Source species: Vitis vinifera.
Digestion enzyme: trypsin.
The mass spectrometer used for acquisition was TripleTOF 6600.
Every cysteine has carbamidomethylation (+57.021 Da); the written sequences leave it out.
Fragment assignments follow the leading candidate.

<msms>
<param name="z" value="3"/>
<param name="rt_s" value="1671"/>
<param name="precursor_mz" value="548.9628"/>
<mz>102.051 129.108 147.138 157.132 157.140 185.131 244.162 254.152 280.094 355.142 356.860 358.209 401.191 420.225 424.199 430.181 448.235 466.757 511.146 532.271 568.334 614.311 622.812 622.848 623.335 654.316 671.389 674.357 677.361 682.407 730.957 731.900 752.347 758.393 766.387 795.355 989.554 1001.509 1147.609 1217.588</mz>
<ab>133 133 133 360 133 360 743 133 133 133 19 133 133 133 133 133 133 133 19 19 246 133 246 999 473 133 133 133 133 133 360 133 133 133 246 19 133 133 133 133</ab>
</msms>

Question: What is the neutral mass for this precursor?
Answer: With 1.00728 as the proton mass, (m/z − 1.00728) × 3 = 1643.867 Da.

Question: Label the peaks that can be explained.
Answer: 244.162 y2 | 358.209 y3 | 568.334 y5 | 682.407 y6 | 466.757 y8^2 | 989.554 y9 | 1147.609 y11 | 622.848 y12^2 | 766.387 y15^2 | 185.131 b2 | 401.191 b4 | 614.311 y12-17^2 | 254.152 b3-18 | 157.132 a2 | 102.051 immonium E

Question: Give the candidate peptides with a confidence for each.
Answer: LASEPGTGHLNPLNPK
ID confidence: confident

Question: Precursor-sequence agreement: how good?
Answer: Calculation gives m/z 548.9616, hence an error of +2.1 ppm.

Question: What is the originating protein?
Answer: beta-N-acetylhexosaminidase (HEXO2, A0A438IA98), residues 319 to 334; number of other genes with the same peptide: 2.

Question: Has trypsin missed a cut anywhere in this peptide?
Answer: None.